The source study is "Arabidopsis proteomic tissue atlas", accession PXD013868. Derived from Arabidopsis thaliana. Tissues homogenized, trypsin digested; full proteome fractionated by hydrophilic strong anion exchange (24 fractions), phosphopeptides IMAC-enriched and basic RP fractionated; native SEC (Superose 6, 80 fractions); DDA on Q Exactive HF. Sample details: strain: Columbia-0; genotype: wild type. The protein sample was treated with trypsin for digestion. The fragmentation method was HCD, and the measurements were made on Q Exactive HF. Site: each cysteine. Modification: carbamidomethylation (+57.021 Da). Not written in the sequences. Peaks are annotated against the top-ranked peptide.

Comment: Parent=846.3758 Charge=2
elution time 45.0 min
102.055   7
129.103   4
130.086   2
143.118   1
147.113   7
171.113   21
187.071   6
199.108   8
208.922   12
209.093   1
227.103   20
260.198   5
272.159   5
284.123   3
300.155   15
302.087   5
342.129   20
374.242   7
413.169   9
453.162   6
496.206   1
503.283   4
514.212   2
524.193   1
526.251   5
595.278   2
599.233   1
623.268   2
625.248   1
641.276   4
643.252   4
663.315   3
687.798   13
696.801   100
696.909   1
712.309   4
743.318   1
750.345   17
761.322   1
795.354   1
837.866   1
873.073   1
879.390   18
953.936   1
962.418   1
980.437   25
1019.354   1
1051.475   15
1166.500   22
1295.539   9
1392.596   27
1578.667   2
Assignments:
ion	m/z
y12^2	696.80
y12	1392.60
y8	980.44
y10	1166.50
b2	171.11
internal EP	227.10
internal PED	342.13
y7	879.39
y6	750.35
y9	1051.48
b3	300.16
y12-H2O^2	687.80
internal GEPE	413.17
y11	1295.54
internal EP-CO	199.11
imm. E	102.06
y1	147.11
y3	374.24
internal GE	187.07
a3	272.16
b5	526.25
y2	260.20
b6	641.28
b7	712.31
y4	503.28
y1-H2O	129.10
internal GEP	284.12
y5	663.32
internal PEDAT	514.21
y14	1578.67
y1-NH3	130.09
b6-H2O	623.27
b8-H2O	795.35
prec-NH3^2	837.87
a2	143.12
y13^2	761.32
y8-H2O	962.42
internal EP-H2O	209.09
Rank 1: IGEPEDATESCENLK, probability 99%
Mods: only the fixed ones; Monoisotopic mass: 1690.7356 Da; Precursor error: +0.9 ppm; Matched intensity: 91%; Cleavages seen: 14 of 14; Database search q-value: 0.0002; Neutral mass: 1690.737 Da; Order not fixed by the main ion series: none